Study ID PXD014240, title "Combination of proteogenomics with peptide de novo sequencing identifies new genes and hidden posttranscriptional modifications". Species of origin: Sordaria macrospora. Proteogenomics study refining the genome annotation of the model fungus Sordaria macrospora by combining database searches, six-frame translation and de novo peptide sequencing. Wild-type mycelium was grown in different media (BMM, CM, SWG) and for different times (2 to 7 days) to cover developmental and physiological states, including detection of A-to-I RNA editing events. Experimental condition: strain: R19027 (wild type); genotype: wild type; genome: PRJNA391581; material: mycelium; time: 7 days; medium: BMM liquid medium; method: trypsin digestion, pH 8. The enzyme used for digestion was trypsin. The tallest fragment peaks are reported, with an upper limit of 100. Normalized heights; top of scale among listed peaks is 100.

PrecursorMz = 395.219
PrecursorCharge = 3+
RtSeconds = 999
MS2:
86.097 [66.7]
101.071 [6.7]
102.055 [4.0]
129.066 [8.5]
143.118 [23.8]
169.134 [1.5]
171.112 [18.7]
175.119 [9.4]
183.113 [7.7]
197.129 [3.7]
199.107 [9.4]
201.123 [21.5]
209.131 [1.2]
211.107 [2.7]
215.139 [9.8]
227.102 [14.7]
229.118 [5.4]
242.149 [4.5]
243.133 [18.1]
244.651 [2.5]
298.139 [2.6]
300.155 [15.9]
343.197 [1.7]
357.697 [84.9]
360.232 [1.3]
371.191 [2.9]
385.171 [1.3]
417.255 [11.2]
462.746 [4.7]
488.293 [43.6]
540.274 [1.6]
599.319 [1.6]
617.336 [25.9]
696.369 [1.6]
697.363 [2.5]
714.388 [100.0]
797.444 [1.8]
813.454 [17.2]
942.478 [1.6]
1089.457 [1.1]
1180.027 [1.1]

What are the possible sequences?
AGLEVPEAGGKR (confidence 0.99)

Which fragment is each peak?
175.119 (y1); 360.232 (y3); 417.255 (y4); 209.131 (y4^2); 488.293 (y5); 244.651 (y5^2); 617.336 (y6); 714.388 (y7); 357.697 (y7^2); 813.454 (y8); 129.066 (b2); 242.149 (b3); 371.191 (b4); 599.319 (y6-H2O); 697.363 (y7-NH3); 462.746 (y9-H2O^2); 101.071 (a2); 343.197 (a4); 143.118 (GL-CO internal); 169.134 (VP-CO internal); 171.112 (GL internal); 197.129 (VP internal); 199.107 (PE-CO internal); 201.123 (EV-CO internal); 211.107 (EV-H2O internal); 215.139 (LE-CO internal); 227.102 (PE internal); 229.118 (EV internal); 243.133 (LE internal); 298.139 (PEA internal); 300.155 (GLE internal); 540.274 (PEAGGK internal); 86.097 (immonium L/I); 102.055 (immonium E)